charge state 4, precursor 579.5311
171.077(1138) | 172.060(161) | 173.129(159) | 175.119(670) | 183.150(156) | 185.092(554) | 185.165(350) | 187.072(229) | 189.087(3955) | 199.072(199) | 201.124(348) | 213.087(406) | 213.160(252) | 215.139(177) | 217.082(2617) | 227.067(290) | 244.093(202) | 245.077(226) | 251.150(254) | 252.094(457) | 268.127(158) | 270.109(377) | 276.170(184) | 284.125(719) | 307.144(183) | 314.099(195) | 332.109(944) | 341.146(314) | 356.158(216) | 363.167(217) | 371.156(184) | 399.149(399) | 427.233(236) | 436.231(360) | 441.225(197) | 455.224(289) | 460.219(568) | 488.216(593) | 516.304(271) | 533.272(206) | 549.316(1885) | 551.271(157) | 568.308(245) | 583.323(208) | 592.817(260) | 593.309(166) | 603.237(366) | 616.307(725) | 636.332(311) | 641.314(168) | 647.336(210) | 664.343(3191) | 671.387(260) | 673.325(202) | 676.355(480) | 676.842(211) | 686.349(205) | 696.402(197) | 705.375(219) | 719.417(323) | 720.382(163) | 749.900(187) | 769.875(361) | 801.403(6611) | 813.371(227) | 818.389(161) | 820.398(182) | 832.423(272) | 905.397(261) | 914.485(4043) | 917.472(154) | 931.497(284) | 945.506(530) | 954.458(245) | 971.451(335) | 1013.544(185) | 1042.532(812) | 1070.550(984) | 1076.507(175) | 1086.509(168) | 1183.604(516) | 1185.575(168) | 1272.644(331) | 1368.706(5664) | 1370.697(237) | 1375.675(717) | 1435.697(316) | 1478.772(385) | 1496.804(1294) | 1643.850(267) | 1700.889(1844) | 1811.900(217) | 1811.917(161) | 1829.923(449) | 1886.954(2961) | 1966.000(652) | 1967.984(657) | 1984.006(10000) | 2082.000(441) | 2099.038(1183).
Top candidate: SEDPGEGFKPSNGVLHDLNFR
Probability: 99%
Next best: none in contention
Mods: none
Molecular formula: C101H151N29O34
Monoisotopic mass: 2314.0978 Da
Matched intensity: 77%
Cleavages seen: 15 of 20
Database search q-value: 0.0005
Source protein: Biotin carboxylase (SMACR_09567, A0A8S8ZG96)
Position in protein: 453-473
Species: Sordaria macrospora
Observed mass: 2314.095 Da
Specificity: one end was not made by the enzyme
Stretches of unproven order: S1-E2, G7-F8, N12-V14, N19-F20
Ions assigned:
- 175.12: y(1)
- 185.09: internal-PS
- 185.17: internal-VL-CO
- 187.07: internal-GE
- 189.09: a(2)
- 199.07: b(2)-H2O
- 213.09: internal-DP
- 213.16: internal-VL
- 217.08: b(2)
- 227.07: internal-ED-H2O
- 244.09: internal-GEG
- 245.08: internal-ED
- 251.15: internal-LH
- 270.11: internal-DPG
- 276.17: internal-FK
- 284.13: internal-PGE
- 314.10: b(3)-H2O
- 332.11: b(3)
- 341.15: internal-PGEG
- 356.16: internal-PSNG
- 399.15: internal-EDPG
- 427.23: internal-KPSN
- 436.23: y(3)
- 455.22: internal-PSNGV
- 488.22: internal-PGEGF
- 549.32: y(4)
- 568.31: internal-PSNGVL
- 592.82: y(10)++
- 616.31: internal-PGEGFK
- 636.33: y(11)++
- 664.34: y(5)
- 801.40: y(6)
- 914.49: y(7)
- 1368.71: y(12)
- 1496.80: y(13)
- 1700.89: y(15)
- 1811.92: y(16)-H2O
- 1829.92: y(16)
- 1886.95: y(17)
- 1966.00: y(18)-H2O
- 1984.01: y(18)
- 2082.00: y(19)-NH3
- 2099.04: y(19)

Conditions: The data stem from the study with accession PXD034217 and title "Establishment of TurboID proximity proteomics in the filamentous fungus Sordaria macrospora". Sample origin: Sordaria macrospora. Sample conditions: material: mycelium; medium: Sordaria Westergaard's medium with 50 nM biotin and 40 mg/L arginine; time: 4 days growth; treatment: biotin boost 10 µM, 30 min; extract: biotin affinity purification (Strep-Tactin). The digest was prepared with trypsin. Acquisition instrument: Q Exactive HF. The software merged each recognised isotope cluster into one peak at charge 1.